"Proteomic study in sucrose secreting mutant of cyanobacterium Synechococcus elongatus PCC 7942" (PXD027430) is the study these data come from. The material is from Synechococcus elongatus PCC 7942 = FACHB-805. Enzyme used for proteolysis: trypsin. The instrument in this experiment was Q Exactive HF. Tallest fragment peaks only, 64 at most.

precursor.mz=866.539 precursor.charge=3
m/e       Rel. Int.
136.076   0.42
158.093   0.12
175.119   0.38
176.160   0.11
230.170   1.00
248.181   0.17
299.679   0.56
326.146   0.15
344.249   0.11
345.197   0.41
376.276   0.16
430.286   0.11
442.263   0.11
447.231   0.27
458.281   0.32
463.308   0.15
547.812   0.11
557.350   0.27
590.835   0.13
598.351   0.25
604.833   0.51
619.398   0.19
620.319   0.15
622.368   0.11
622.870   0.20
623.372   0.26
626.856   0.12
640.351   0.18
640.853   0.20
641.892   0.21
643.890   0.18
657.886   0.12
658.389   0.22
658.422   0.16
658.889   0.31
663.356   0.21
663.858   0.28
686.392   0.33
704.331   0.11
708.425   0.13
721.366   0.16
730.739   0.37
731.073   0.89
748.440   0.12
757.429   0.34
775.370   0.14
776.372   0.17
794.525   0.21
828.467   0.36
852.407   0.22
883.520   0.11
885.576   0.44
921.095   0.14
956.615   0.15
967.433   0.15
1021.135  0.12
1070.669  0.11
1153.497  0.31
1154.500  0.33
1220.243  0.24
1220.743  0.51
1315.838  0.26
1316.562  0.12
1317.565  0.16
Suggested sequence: (+229.16)-DLVEAAPK(+229.16)PIK(+229.16)EGVSK(+229.16) 99%
Formula: C107[13C]16H209N23[15N]4O32 | Monoisotopic mass: 2596.5975 Da | Backbone bonds with an ion: 11 of 15 | Order not fixed by the main ion series: P7-K8, P9-K11, G13-V14
Labelled peaks:
intact tag: 230.170
b1: 345.197
y1: 376.276
a2: 430.286
b2: 458.281
y2: 463.308
b3: 557.350
y4: 619.398
b8++: 641.892
y8++: 658.422
b4: 686.392
y5: 748.440
b5: 757.429
b6: 828.467
y10++: 885.576
y11++: 921.095
y12++: 956.615
y13++: 1021.135
y14++: 1070.669
y8: 1315.838
Another precursor seems to contribute: (+229.16)-RPDVVSPGGNAYGEDMTATC(+57.02)LR (3+), giving y1 175.119, b3 598.351, y5 620.319, y6 721.366, y7 852.407, b6 883.520, y8 967.433, y10 1153.497, y11 1316.562